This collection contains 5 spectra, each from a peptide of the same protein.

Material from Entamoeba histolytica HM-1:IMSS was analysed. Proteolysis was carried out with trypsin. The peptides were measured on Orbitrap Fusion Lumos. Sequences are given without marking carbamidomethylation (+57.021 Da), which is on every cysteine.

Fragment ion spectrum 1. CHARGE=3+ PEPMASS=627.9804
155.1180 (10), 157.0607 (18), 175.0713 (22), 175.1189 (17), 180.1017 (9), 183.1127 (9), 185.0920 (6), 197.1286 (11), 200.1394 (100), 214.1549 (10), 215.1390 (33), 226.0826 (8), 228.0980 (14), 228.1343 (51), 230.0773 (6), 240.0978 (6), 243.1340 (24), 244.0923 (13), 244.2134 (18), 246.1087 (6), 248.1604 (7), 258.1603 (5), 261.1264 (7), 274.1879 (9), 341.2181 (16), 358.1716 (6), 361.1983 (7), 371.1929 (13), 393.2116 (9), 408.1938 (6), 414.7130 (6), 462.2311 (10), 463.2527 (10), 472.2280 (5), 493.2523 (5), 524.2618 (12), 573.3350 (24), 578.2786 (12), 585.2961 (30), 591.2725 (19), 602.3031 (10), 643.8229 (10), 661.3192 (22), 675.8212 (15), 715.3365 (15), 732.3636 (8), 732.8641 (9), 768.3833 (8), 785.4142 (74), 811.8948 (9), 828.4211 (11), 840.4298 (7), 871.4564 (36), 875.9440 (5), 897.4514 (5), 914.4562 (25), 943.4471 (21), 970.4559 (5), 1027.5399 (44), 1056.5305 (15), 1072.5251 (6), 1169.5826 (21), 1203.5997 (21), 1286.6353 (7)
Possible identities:
#1 LEQINDPSNPIHYWR: 0.99
Identified fragments:
871.4564 → y6
215.1390 → a2
585.2961 → y9^2+
243.1340 → b2
661.3192 → y4
1169.5826 → y9
1203.5997 → b11-H2O
175.1189 → y1
371.1929 → b3
524.2618 → y3
811.8948 → y13-NH3^2+
361.1983 → y2
1072.5251 → y8
493.2523 → y7^2+
Apparently also in the isolation window: NILEPDIGEVR, 2+, precursor 627.84. Ions: b2 228.1343, y2 274.1879, b3 341.2181, y5 573.3350, y7 785.4142, y8 914.4562, y9 1027.5399

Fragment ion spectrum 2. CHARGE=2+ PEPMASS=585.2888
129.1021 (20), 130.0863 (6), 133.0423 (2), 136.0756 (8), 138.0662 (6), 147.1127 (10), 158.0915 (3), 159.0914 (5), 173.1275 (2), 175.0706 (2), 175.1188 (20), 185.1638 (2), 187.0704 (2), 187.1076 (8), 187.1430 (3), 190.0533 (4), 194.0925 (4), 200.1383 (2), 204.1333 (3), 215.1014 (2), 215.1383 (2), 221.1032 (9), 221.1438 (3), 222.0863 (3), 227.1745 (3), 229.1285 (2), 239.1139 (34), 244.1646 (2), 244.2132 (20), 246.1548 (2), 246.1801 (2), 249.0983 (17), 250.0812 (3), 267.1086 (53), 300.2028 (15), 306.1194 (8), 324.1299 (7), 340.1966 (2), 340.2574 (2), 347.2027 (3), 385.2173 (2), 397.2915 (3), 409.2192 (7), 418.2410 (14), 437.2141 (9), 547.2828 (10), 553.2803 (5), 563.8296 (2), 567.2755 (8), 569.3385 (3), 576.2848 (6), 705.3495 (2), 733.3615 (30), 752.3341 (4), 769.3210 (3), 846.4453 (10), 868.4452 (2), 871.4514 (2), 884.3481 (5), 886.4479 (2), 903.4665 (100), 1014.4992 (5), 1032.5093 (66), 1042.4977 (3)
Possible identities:
#1 HEGLWEATAR: 0.99
Identified fragments:
903.4665 → y8
1032.5093 → y9
267.1086 → b2
239.1139 → a2
733.3615 → y6
175.1188 → y1
249.0983 → b2-H2O
418.2410 → y4
846.4453 → y7
547.2828 → y5
437.2141 → b4
306.1194 → b3-H2O
409.2192 → a4
324.1299 → b3
576.2848 → prec-H2O^2+
159.0914 → imm(W)
1014.4992 → y9-H2O
752.3341 → b6
158.0915 → y1-NH3
347.2027 → y3
229.1285 → y2-NH3
246.1548 → y2
187.0704 → internal-EG
886.4479 → y8-NH3

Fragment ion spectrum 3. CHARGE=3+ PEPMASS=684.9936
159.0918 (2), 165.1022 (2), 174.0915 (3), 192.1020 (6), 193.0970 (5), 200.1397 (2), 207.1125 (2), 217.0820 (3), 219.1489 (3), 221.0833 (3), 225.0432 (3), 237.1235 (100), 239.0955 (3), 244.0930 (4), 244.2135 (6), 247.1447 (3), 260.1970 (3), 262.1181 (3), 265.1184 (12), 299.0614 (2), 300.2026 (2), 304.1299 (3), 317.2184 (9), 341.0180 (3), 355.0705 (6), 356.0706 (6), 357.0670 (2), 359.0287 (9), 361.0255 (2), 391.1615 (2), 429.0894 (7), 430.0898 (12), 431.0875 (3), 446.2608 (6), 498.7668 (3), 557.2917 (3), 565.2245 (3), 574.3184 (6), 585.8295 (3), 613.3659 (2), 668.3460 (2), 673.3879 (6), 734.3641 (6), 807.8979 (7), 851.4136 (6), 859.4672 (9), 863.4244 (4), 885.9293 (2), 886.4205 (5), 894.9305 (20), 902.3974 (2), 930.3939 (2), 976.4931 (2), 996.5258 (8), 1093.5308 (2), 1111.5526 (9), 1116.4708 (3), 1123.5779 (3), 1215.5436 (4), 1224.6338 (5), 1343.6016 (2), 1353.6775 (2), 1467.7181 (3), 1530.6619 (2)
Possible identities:
#1 TYSSFNELDHWVQEGLK: 0.99
Identified fragments:
237.1235 → a2
894.9305 → y15^2+
265.1184 → b2
317.2184 → y3
859.4672 → y7
1111.5526 → y9
996.5258 → y8
807.8979 → y13^2+
734.3641 → y12^2+
673.3879 → y6
851.4136 → y14^2+
574.3184 → y5
446.2608 → y4
886.4205 → y15-NH3^2+
1224.6338 → y10
244.0930 → internal-NE
557.2917 → y5-NH3
498.7668 → y8^2+
262.1181 → internal-FN
1467.7181 → y12
260.1970 → y2
885.9293 → y15-H2O^2+
391.1615 → internal-FNE
159.0918 → imm(W)
1353.6775 → y11

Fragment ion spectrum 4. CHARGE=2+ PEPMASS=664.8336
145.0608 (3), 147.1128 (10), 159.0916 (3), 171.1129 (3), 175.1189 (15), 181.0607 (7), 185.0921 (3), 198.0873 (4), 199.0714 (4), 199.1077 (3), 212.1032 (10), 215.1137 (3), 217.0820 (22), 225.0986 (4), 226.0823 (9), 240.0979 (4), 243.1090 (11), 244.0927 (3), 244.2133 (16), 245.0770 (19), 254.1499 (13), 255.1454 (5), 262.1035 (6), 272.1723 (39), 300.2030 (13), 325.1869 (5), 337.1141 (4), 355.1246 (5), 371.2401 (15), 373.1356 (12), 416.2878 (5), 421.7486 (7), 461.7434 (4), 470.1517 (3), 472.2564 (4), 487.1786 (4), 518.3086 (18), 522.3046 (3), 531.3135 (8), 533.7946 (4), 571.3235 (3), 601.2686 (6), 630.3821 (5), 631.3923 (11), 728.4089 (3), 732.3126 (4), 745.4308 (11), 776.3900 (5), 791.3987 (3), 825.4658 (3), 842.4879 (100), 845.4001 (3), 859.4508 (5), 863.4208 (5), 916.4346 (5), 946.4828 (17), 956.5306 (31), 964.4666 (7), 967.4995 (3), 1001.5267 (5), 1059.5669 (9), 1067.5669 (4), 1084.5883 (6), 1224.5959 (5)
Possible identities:
#1 DEQNPNLFVPR: 0.99
Identified fragments:
842.4879 → y7
272.1723 → y2
956.5306 → y8
217.0820 → a2
245.0770 → b2
518.3086 → y4
371.2401 → y3
175.1189 → y1
373.1356 → b3
243.1090 → internal-QN
745.4308 → y6
631.3923 → y5
212.1032 → internal-NP
421.7486 → y7^2+
1084.5883 → y9
325.1869 → internal-PNL
255.1454 → y2-NH3
355.1246 → b3-H2O
487.1786 → b4
472.2564 → internal-PNLF
1067.5669 → y9-NH3
470.1517 → b4-NH3
571.3235 → internal-PNLFV
825.4658 → y7-NH3
215.1137 → internal-QN-CO
728.4089 → y6-NH3
Apparently also in the isolation window: M(ox)NHLGYIAITSGSENITR, 3+, precursor 665.00. Ions: b6 732.3126, y7 776.3900, b7 845.4001, y8 863.4208, b8 916.4346, y9 964.4666

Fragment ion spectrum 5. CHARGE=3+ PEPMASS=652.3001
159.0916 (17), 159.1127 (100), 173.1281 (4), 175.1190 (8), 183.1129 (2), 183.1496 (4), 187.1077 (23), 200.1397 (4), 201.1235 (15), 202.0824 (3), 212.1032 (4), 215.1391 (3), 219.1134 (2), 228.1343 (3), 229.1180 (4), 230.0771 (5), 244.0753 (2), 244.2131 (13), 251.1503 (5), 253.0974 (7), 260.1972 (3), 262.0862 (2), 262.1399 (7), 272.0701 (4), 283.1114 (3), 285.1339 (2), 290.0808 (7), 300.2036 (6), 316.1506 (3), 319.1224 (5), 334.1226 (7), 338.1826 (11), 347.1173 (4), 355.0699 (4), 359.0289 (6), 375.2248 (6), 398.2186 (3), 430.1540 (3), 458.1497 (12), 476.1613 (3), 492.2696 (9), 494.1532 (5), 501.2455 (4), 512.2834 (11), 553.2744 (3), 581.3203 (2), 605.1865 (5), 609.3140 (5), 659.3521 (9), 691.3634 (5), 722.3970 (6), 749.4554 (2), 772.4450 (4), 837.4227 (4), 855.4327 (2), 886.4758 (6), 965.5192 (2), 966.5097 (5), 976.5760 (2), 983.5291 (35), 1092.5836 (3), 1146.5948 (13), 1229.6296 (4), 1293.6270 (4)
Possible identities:
#1 SVECWM(ox)YPNLFHLDK: 0.99
Identified fragments:
159.1127 → a2
983.5291 → y8
187.1077 → b2
159.0916 → imm(W)
201.1235 → internal-VE-CO
1146.5948 → y9
458.1497 → internal-ECW-H2O
512.2834 → y4
659.3521 → y5
492.2696 → y8^2+
290.0808 → internal-EC
262.1399 → y2
334.1226 → internal-WM(ox)
886.4758 → y7
722.3970 → internal-PNLFHL
375.2248 → y3
609.3140 → internal-PNLFH
494.1532 → internal-CWM(ox)
966.5097 → y8-NH3
251.1503 → internal-HL
319.1224 → internal-CW-CO
347.1173 → internal-CW
229.1180 → internal-VE
1293.6270 → y10
272.0701 → internal-EC-H2O
1229.6296 → y10-CH4SO
212.1032 → internal-PN
200.1397 → internal-NL-CO
398.2186 → internal-LFH
228.1343 → internal-NL
316.1506 → b3
476.1613 → internal-ECW
285.1339 → internal-FH
262.0862 → internal-EC-CO
965.5192 → y8-H2O

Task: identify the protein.
4-alpha-glucanotransferase (EHI_148560, C4LT26).

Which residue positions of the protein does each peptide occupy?
SVECWMYPNLFHLDK (466-480), DEQNPNLFVPR (656-666), TYSSFNELDHWVQEGLK (672-688), HEGLWEATAR (699-708), LEQINDPSNPIHYWR (852-866).

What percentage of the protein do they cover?
They cover 8% of the protein, 68 of its 898 residues.